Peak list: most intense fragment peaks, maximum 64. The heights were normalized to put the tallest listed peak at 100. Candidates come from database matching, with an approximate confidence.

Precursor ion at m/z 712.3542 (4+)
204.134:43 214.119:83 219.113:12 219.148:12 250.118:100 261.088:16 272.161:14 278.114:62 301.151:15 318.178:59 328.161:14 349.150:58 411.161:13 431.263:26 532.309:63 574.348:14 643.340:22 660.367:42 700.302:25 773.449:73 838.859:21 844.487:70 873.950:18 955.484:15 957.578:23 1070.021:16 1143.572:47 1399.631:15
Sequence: NVNYAFVEYHQSHDANIALQTLNGK, 99%
Modifications: none | Formula: C126H188N36O40 | Mass error: +3.3 ppm | Bond coverage: 12 of 24 | Protein match: Nuclear and cytoplasmic polyadenylated RNA-binding protein PUB1 (PUB1, P32588) | Position in protein: 114-138 | Organism: Saccharomyces cerevisiae | Precursor neutral mass: 2845.388 Da | Order taken from the database: N1-V2, Y4-E8, H10-N16, G24-K25
Matched peaks:
204.134 43 y2
214.119 83 b2
219.113 12 int AF
219.148 12 n/a
250.118 100 int NY-CO
261.088 16 n/a
272.161 14 n/a
278.114 62 int NY
301.151 15 y3-NH3
318.178 59 y3
328.161 14 b3
349.150 58 int NYA
411.161 13 int SHDA
431.263 26 y4
532.309 63 y5
574.348 14 n/a
643.340 22 y6-NH3
660.367 42 y6
700.302 25 n/a
773.449 73 y7
838.859 21 n/a
844.487 70 y8
873.950 18 y16++
955.484 15 y17++
957.578 23 y9
1070.021 16 n/a
1143.572 47 n/a
1399.631 15 n/a

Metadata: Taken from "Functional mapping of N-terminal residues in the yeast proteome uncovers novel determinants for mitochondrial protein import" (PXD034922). The sample was sourced from Saccharomyces cerevisiae. The study tests whether N-terminal acetyltransferases NatA, NatB and NatC bind translating ribosomes that make specific sets of proteins, especially mitochondrial precursors for NatC. Protein A-tagged catalytic subunits (Ard1p, Nat3p, Mak3p) were immunoprecipitated by selective translating ribosome affinity purification, with an untagged strain as control. Co-purified proteins were identified by label-free LC-MS/MS in two independent experiments. IgG affinity purification of protein A-tagged NAT subunits with ribosomes; overnight trypsin digestion; nanoLC C18 50 cm column, 98 min gradient; Q Exactive Plus, positive mode, Top20 data-dependent HCD. Experimental condition: strain: BY4741; material: cells; genotype: ARD1-protein A tagged; treatment: bait Ard1p (NatA); extract: IgG affinity purification of translating ribosomes (sel-TRAP). The digesting enzyme was trypsin. Note that fragmentation was by HCD.